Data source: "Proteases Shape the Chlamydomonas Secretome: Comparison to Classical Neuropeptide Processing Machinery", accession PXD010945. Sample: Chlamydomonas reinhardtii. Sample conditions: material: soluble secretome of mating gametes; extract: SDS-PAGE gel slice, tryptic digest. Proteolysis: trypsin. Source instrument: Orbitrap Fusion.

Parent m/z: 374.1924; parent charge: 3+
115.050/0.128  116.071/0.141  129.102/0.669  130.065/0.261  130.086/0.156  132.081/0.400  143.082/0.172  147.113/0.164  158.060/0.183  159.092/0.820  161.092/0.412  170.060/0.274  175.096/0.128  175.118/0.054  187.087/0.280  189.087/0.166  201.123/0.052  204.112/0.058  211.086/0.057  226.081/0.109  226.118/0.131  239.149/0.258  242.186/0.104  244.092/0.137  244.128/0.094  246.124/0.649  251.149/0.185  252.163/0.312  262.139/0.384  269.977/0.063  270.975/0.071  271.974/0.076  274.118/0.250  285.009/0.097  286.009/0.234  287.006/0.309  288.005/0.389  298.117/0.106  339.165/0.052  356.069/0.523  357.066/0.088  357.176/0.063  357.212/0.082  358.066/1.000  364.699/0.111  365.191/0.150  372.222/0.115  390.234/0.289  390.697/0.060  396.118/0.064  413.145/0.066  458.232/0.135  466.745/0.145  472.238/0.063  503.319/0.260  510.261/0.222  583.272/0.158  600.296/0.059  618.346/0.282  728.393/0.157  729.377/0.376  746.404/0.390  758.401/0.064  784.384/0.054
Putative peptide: TSWQDLKDK
Assignment confidence: very high, 99%
Runners-up: none close
Modified residues: none
Molecular formula: C49H77N13O17
Calculated mass: 1119.5560 Da
Error: -0.6 ppm
Intensity explained: 44%
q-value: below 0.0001
Protein: Gbp1p (GBP1, Q39568)
Position in protein: 22-30
Residues the ladder does not order: none
Interpreted peaks:
147.11: y1 +K
262.14: y2 +D
390.23: y3 +K
503.32: y4 +L
252.16: y4++
618.35: y5 +D
746.40: y6 +Q
466.75: y7++ +W
510.26: y8++ +S
189.09: b2 +TS
129.10: y1-H2O
130.09: y1-NH3
244.13: y2-H2O
372.22: y3-H2O
728.39: y6-H2O
729.38: y6-NH3
364.70: y6-H2O++
365.19: y6-NH3++
458.23: y7-NH3++
161.09: a2
357.18: internal-QDL
357.21: internal-DLK
472.24: internal-DLKD
159.09: immonium W